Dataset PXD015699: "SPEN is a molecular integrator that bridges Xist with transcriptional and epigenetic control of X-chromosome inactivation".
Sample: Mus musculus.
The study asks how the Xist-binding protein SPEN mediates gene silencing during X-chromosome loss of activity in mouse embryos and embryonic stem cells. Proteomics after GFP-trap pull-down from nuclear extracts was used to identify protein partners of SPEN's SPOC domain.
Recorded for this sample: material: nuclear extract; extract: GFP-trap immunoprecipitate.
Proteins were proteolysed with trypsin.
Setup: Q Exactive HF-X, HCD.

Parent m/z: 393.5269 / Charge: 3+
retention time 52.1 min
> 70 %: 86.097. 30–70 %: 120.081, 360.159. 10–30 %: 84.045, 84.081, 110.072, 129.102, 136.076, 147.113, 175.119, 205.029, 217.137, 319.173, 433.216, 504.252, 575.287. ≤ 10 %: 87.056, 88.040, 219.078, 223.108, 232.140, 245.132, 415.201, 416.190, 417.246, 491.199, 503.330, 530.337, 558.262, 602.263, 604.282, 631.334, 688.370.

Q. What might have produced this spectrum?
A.
* MIDMLAANSGR (prob. 0.99)

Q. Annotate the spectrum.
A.
- imm. L/I, 86.097
- imm. N, 87.056
- imm. D, 88.040
- y1, 175.119
- a2, 217.137
- y2, 232.140
- b2, 245.132
- y3, 319.173
- b3, 360.159
- y4-H2O, 415.201
- y4-NH3, 416.190
- y4, 433.216
- b4, 491.199
- y5, 504.252
- y6-NH3, 558.262
- y6, 575.287
- b5, 604.282
- y7, 688.370

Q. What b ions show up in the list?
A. b2, b3, b4 and b5.

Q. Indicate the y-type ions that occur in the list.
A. y1, y2, y3, y4, y5, y6 and y7.

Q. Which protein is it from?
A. Probable ATP-dependent RNA helicase DDX46 (Ddx46, Q569Z5), residues 506 to 516.